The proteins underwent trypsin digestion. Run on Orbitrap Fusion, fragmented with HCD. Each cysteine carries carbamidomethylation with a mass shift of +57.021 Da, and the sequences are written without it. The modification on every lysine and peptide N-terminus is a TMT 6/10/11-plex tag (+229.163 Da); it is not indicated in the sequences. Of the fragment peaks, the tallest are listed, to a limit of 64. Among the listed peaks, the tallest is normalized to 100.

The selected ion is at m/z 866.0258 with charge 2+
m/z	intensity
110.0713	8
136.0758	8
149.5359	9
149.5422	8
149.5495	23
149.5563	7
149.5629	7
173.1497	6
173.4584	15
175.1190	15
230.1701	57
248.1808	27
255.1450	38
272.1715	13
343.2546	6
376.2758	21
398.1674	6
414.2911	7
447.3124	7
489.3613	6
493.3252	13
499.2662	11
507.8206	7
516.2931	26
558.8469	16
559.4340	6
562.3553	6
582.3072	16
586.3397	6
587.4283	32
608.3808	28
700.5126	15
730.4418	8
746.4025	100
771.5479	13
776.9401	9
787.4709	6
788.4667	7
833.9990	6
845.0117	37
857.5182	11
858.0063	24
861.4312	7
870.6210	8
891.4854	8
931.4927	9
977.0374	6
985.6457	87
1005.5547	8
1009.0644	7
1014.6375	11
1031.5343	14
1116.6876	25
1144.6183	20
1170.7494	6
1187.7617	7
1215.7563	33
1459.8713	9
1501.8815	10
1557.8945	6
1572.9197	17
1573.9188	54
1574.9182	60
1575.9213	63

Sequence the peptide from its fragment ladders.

Given a precursor m/z of 866.0258 and a charge of 2+, the neutral mass equals 1730.037 Da.

The y series goes from the C-terminus, and its starting value is water plus a proton (19.018):
y1 175.1190: +156.1012 = R
y2 272.1715: +97.0525 = P
y4 516.2931: +244.1216 = a gap, perhaps F + P, or L/I + M
y6 746.4025: +230.1094 = a gap, perhaps E + T, or M + V
y7 861.4312: +115.0287 = tentatively D
y9 1031.5343: +170.1031 = a gap, perhaps A + V, or G + L/I
y10 1144.6183: +113.0840 = L/I
From the last y ion to the intact peptide (MH+): 586.43 = K(+229.16) with the terminal +229.16

Take a proton (1.007) as the start and read the b series from the N-terminus:
b1 587.4283: +586.4210 = K(+229.16) with the terminal +229.16
b2 700.5126: +113.0843 = L/I
b3 771.5479: +71.0353 = A
b4 870.6210: +99.0731 = V
b5 985.6457: +115.0247 = tentatively D
b6 1116.6876: +131.0419 = M
b7 1215.7563: +99.0687 = V
b9 1459.8713: +244.1150 = a gap, perhaps F + P, or L/I + M
(MH+ - H2O) less the final b ion: 253.16 = a gap, perhaps P + R

Reading, N- to C-terminus: KLAV[115.0247 Da]MV[244.1150 Da]PR (unresolved stretches are given as masses). Mass does not tell L from I, so L stands for either.

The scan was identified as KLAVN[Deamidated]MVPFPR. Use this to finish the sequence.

- N[Deamidated]: calculated 115.027, observed 115.0247
- PF: calculated 244.121, observed 244.1150
Peptide mass: 1730.032 Da (calculated).

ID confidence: almost certain
Fragment assignments:
y1	175.1190
whole tag	230.1701
y2-NH3	255.1450
y2	272.1715
b5^2	493.3252
y4-NH3	499.2662
y4	516.2931
b6^2	558.8469
a1	559.4340
b1	587.4283
b7^2	608.3808
b2	700.5126
b9^2	730.4418
y6	746.4025
b3	771.5479
precursor-NH3^2	857.5182
y7	861.4312
b4	870.6210
b5	985.6457
y9	1031.5343
b6	1116.6876
y10	1144.6183
a7	1187.7617
b7	1215.7563
b9	1459.8713